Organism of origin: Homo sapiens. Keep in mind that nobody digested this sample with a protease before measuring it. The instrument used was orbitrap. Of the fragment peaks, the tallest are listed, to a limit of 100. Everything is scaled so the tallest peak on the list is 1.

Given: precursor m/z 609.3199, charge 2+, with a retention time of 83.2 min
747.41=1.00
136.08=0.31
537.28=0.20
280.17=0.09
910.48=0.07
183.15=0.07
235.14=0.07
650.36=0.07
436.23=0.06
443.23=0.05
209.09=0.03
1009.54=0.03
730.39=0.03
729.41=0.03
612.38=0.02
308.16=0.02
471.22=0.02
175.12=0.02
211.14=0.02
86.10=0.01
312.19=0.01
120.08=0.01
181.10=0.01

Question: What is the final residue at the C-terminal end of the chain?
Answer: It is arginine (R).

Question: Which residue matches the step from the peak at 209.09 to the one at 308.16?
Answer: Between the peaks lies a gap of 99.07, matching valine (V), for which the residue mass is 99.07.

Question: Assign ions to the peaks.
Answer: immonium L/I (86.10), immonium F (120.08), immonium Y (136.08), y1+ (175.12), a2+ (181.10), int(PI-CO) (183.15), b2+ (209.09), int(PI) (211.14), a3+ (280.17), b3+ (308.16), int(PIT) (312.19), y4+ (436.23), a4+ (443.23), b4+ (471.22), y5+ (537.28), y6+ (650.36), y7-H2O+ (729.41), y7-NH3+ (730.39), y7+ (747.41), y8+ (910.48), y9+ (1009.54)

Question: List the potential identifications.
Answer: (-17.03)-QPVYPITGGFR [almost certain]

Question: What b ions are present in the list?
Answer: b2, b3 and b4.

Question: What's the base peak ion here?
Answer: The ion observed at m/z 747.41 is y7+. It represents the last 7 residues (PITGGFR), charge 1+.